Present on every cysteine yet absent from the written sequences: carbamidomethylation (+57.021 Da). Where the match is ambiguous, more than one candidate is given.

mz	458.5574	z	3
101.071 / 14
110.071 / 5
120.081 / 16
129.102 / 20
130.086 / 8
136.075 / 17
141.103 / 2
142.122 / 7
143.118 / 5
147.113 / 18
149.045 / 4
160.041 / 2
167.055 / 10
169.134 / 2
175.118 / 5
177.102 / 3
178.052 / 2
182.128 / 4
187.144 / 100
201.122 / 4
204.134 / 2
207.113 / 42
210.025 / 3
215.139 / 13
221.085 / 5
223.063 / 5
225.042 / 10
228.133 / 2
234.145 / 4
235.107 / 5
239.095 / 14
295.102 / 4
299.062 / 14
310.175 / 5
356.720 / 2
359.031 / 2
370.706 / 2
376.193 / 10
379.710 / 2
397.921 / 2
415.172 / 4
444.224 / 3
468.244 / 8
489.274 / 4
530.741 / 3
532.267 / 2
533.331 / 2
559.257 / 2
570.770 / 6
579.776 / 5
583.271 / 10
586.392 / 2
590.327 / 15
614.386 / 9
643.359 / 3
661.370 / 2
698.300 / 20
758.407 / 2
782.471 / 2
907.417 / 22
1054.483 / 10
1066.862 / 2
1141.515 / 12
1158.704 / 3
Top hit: FINLTSDEGYSK
Probability correct: 0.90
Mods: none
Formula: C61H92N14O22
Monoisotopic mass: 1372.6511 Da
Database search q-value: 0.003
From protein: Uncharacterized protein (SAMN05444388_101917, A0A1M5HM32)
Protein positions: 86-97
Protein's organism: Flavobacterium johnsoniae
Neutral mass: 1372.650 Da
Fragment assignments:
101.071 / 14 unassigned
110.071 / 5 unassigned
120.081 / 16 imm(F)
129.102 / 20 y1-H2O
130.086 / 8 y1-NH3
136.075 / 17 imm(Y)
141.103 / 2 unassigned
142.122 / 7 unassigned
143.118 / 5 unassigned
147.113 / 18 y1
149.045 / 4 unassigned
160.041 / 2 unassigned
167.055 / 10 unassigned
169.134 / 2 unassigned
175.118 / 5 unassigned
177.102 / 3 unassigned
178.052 / 2 unassigned
182.128 / 4 unassigned
187.144 / 100 unassigned
201.122 / 4 unassigned
204.134 / 2 unassigned
207.113 / 42 unassigned
210.025 / 3 unassigned
215.139 / 13 unassigned
221.085 / 5 unassigned
223.063 / 5 unassigned
225.042 / 10 unassigned
228.133 / 2 unassigned
234.145 / 4 y2
235.107 / 5 unassigned
239.095 / 14 unassigned
295.102 / 4 unassigned
299.062 / 14 unassigned
310.175 / 5 unassigned
356.720 / 2 unassigned
359.031 / 2 unassigned
370.706 / 2 unassigned
376.193 / 10 unassigned
379.710 / 2 unassigned
397.921 / 2 unassigned
415.172 / 4 unassigned
444.224 / 3 unassigned
468.244 / 8 unassigned
489.274 / 4 unassigned
530.741 / 3 unassigned
532.267 / 2 unassigned
533.331 / 2 unassigned
559.257 / 2 unassigned
570.770 / 6 unassigned
579.776 / 5 unassigned
583.271 / 10 y5
586.392 / 2 unassigned
590.327 / 15 unassigned
614.386 / 9 unassigned
643.359 / 3 unassigned
661.370 / 2 unassigned
698.300 / 20 y6
758.407 / 2 unassigned
782.471 / 2 unassigned
907.417 / 22 unassigned
1054.483 / 10 unassigned
1066.862 / 2 unassigned
1141.515 / 12 unassigned
1158.704 / 3 unassigned

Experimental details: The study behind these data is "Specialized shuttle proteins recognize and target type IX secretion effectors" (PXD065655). The sample was prepared from Flavobacterium johnsoniae. Sample details: strain: CJ1827 (streptomycin-resistant derivative of ATCC 17061); material: cell lysate; medium: Casitone Yeast Extract (CYE); extract: anti-GFP co-immunoprecipitation after DSSO cross-linking. Digestion of the proteins employed trypsin. The spectra were recorded on Q Exactive Plus. The peak lists were processed by MaxQuant, which moves fragments of known charge to their 1+ m/z.